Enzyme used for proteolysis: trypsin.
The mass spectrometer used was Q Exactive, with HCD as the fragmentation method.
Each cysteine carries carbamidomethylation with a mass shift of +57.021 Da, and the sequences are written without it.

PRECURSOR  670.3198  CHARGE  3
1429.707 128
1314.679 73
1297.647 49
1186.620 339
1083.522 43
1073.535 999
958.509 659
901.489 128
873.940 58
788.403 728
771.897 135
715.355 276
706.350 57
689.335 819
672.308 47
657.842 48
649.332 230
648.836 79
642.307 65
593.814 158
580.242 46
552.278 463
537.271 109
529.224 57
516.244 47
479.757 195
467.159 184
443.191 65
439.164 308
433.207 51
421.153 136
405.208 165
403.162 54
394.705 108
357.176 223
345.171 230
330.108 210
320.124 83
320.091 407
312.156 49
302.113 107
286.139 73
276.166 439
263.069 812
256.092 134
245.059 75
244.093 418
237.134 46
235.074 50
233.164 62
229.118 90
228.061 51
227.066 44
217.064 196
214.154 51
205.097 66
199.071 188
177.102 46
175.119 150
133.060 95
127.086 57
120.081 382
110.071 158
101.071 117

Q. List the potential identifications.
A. M[+15.9949]N[+0.9840]GFIDQIDGIVHFETR (99%)

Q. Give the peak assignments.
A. 101.071 imm(Q), 110.071 imm(H), 120.081 imm(F), 175.119 y1, 177.102 internal GF-CO, 199.071 b2-CH4SO, 205.097 internal GF, 229.118 internal ID, 235.074 a2, 237.134 internal VH, 244.093 internal DQ, 245.059 b2-H2O, 256.092 b3-CH4SO, 263.069 b2, 276.166 y2, 286.139 internal IDG, 320.091 b3, 320.124 internal N[+0.9840]GF, 345.171 y5(2+), 357.176 internal IDQ, 394.705 y6(2+), 403.162 b4-CH4SO, 405.208 y3, 433.207 internal N[+0.9840]GFI, 439.164 a4, 467.159 b4, 479.757 y8(2+), 516.244 b5-CH4SO, 537.271 y9(2+), 552.278 y4, 580.242 b5, 593.814 y10(2+), 648.836 y11-H2O(2+), 649.332 y11-NH3(2+), 657.842 y11(2+), 672.308 y5-NH3, 689.335 y5, 706.350 y12-H2O(2+), 715.355 y12(2+), 771.897 y13(2+), 788.403 y6, 873.940 y15(2+), 901.489 y7, 958.509 y8, 1073.535 y9, 1186.620 y10, 1297.647 y11-NH3, 1314.679 y11, 1429.707 y12

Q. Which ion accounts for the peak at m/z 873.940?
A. The peak at m/z 873.940 is the ion y15(2+), which here means the last 15 residues (GFIDQIDGIVHFETR), charge 2+.